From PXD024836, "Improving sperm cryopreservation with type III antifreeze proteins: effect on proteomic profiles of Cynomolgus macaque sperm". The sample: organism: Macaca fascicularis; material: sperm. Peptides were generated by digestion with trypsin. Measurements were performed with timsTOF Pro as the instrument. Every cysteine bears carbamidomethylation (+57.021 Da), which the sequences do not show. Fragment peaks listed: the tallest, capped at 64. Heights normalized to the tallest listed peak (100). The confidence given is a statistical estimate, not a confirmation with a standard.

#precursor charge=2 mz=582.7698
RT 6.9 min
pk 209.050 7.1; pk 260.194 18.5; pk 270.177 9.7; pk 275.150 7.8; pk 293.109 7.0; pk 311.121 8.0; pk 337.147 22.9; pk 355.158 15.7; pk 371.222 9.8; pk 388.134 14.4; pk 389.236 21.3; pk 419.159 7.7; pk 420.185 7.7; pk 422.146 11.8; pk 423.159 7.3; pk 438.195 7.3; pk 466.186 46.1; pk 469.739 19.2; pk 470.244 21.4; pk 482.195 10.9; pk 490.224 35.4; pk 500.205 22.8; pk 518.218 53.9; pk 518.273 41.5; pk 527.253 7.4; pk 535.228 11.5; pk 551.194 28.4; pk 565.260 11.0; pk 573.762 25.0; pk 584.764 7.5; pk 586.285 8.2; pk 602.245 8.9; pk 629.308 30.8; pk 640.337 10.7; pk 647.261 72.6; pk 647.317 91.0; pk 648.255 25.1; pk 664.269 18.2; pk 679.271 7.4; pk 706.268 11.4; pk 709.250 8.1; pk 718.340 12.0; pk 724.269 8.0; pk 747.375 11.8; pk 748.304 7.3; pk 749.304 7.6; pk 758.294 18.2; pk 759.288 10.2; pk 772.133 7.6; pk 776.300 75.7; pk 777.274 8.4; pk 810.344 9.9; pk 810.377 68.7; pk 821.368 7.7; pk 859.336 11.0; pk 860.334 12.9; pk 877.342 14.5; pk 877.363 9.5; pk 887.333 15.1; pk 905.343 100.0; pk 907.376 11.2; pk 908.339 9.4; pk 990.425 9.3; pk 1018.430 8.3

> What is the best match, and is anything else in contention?
(-18.01)-EDKYEEEIK
Estimated probability: 0.90

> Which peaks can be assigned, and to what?
b2-18 209.05 | y2 260.19 | internal YE 293.11 | b3-18 337.15 | b3 355.16 | y3-18 371.22 | internal EEE 388.13 | y3 389.24 | y7^2 469.74 | y7^2 M+1 470.24 | a4 490.22 | b4-18 500.21 | b4 518.22 | y4 518.27 | y8^2 527.25 | internal YEEE 551.19 | precursor-18^2 573.76 | y5-18 629.31 | b5 647.26 | y5 647.32 | a6 748.30 | b6-18 758.29 | b6 776.30 | y6 810.38 | a7 877.34 | b7-18 887.33 | b7 905.34 | a8 990.43 | b8 1018.43

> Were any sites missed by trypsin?
1, on the C-terminal side of K3.